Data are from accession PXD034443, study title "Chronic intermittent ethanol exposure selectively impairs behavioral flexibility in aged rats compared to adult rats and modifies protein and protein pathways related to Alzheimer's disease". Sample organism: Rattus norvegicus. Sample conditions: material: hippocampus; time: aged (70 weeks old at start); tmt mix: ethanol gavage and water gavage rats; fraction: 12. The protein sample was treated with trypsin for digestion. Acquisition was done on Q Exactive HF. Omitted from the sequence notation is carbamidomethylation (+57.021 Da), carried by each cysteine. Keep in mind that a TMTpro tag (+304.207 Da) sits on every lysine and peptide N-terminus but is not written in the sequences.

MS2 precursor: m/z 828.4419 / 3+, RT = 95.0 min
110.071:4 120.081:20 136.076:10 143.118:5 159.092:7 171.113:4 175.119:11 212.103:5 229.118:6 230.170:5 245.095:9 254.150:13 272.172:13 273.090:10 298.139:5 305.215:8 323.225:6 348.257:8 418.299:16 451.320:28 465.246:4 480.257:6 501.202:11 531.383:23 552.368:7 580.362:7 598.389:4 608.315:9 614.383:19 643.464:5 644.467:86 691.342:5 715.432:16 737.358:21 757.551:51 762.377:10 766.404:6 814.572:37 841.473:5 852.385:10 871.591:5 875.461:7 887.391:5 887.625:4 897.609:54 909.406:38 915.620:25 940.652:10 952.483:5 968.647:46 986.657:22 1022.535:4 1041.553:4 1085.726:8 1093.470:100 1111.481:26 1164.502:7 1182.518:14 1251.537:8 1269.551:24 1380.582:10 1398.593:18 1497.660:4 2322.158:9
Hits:
- ILLLGTAVESAW[Oxidation]GDEQSAFR (0.90)
Chemical formula: C105[13C]7H176N26[15N]2O35
Theoretical neutral mass: 2482.3028 Da
Mass error: +0.4 ppm
Explained intensity: 73%
Bond coverage: 17 of 19
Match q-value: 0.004
Source protein: Gap junction alpha-1 protein (Gja1, P08050)
Organism: Rattus norvegicus
Stretches of unproven order: S17-F19
Fragment ions: 120.081 (F immonium), 143.118 (internal LG-CO), 159.092 (W immonium), 171.113 (internal LG), 175.119 (y1), 229.118 (internal VE), 305.215 (tag ion), 418.299 (b1), 480.257 (y4), 531.383 (b2), 608.315 (y5), 644.467 (b3), 737.358 (y6), 757.551 (b4), 814.572 (b5), 852.385 (y7), 887.625 (a6), 897.609 (b6-H2O), 909.406 (y8), 915.620 (b6), 968.647 (b7-H2O), 986.657 (b7), 1085.726 (b8), 1093.470 (y9-H2O), 1111.481 (y9), 1164.502 (y10-H2O), 1182.518 (y10), 1251.537 (y11-H2O), 1269.551 (y11), 1380.582 (y12-H2O), 1398.593 (y12), 1497.660 (y13)